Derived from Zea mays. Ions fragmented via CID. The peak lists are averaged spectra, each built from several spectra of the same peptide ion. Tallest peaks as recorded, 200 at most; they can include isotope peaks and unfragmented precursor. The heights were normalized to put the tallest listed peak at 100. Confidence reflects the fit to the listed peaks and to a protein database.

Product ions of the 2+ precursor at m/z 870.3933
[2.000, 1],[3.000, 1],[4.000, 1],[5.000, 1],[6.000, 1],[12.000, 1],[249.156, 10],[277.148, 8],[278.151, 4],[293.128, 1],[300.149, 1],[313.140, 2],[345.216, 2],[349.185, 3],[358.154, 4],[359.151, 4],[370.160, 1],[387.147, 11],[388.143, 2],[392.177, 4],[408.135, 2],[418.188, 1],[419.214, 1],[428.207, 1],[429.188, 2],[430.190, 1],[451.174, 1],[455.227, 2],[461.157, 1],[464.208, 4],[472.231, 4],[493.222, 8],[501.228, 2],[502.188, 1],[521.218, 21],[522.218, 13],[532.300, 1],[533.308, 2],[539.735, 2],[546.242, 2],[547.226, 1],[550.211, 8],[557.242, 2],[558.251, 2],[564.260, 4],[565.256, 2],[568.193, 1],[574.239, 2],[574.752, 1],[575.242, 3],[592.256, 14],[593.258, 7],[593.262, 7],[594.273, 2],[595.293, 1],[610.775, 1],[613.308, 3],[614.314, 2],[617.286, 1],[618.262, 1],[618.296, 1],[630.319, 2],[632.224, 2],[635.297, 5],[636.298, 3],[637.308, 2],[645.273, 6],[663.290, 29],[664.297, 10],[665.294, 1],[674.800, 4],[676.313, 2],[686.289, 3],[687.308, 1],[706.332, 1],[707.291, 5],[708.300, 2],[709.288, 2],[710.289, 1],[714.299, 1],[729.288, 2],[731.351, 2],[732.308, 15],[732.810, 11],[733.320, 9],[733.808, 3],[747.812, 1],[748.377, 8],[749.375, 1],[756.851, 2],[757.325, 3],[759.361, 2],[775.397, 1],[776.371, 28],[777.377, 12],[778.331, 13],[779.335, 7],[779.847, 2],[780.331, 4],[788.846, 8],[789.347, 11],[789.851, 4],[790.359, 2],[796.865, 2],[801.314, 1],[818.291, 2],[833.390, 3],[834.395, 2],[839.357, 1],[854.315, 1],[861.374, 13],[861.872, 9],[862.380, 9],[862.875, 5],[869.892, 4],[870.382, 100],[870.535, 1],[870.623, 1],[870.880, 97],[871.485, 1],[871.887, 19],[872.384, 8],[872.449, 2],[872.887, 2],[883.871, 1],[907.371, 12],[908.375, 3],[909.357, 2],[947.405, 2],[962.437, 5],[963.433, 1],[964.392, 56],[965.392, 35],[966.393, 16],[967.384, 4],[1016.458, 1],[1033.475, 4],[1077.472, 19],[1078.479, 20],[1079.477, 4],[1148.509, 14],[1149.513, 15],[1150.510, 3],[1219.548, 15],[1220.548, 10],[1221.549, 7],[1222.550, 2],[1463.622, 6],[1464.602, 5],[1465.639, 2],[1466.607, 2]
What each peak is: 249.156 a2, 277.148 b2, 278.151 b2 isotope, 300.149 int(LGE), 349.185 y3, 358.154 int(LN(+0.98)E), 387.147 int(N(+0.98)EAA), 392.177 b3, 429.188 int(LN(+0.98)EA), 464.208 y4, 493.222 a4, 521.218 b4, 522.218 b4 isotope, 564.260 a5, 565.256 a5 isotope, 574.239 b5-H2O, 574.752 y11 2+, 592.256 b5, 593.258 b5 isotope, 593.262 b5 isotope, 594.273 b5 2nd isotope, 635.297 a6, 636.298 a6 isotope, 637.308 a6 2nd isotope, 645.273 b6-H2O, 663.290 b6, 664.297 b6 isotope, 665.294 b6 2nd isotope, 674.800 y13 2+, 707.291 y6, 708.300 y6 isotope, 732.308 y14 2+, 732.810 y14 2+ isotope, 733.320 y14 2+ 2nd isotope, 748.377 a7, 749.375 a7 isotope, 776.371 b7, 777.377 b7 isotope, 778.331 y7, 779.335 y7 isotope, 779.847 y15-H2O 2+, 780.331 y7 2nd isotope, 788.846 y15 2+, 789.347 y15 2+ isotope, 789.851 y15 2+ 2nd isotope, 790.359 y15 2+ 3rd isotope, 833.390 b8, 834.395 b8 isotope, 861.374 precursor-H2O 2+, 861.872 precursor-H2O 2+ isotope, 862.380 precursor-H2O 2+ 2nd isotope, 862.875 precursor-H2O 2+ 3rd isotope, 870.382 precursor 2+, 870.880 precursor 2+ isotope, 907.371 y8, 908.375 y8 isotope, 962.437 b9, 963.433 b9 isotope, 964.392 y9, 965.392 y9 isotope, 966.393 y9 2nd isotope, 967.384 y9 3rd isotope, 1016.458 b10-NH3, 1033.475 b10, 1077.472 y10, 1078.479 y10 isotope, 1079.477 y10 2nd isotope, 1148.509 y11, 1149.513 y11 isotope, 1150.510 y11 2nd isotope, 1219.548 y12, 1220.548 y12 isotope, 1221.549 y12 2nd isotope, 1222.550 y12 3rd isotope, 1463.622 y14, 1464.602 y14 isotope
Potential peptides:
  YLN(+0.98)EAALGEANEDAMK, 0.99
PTMs: deamidation on N3 | Chemical formula: C73H114N18O29S | Bond coverage: 12 of 15 | Protein match: Ribulose bisphosphate carboxylase/oxygenase activase, chloroplastic (RCA1, Q9ZT00) | Taxon: Zea mays | Order not fixed by the main ion series: N11-E12, A14-K16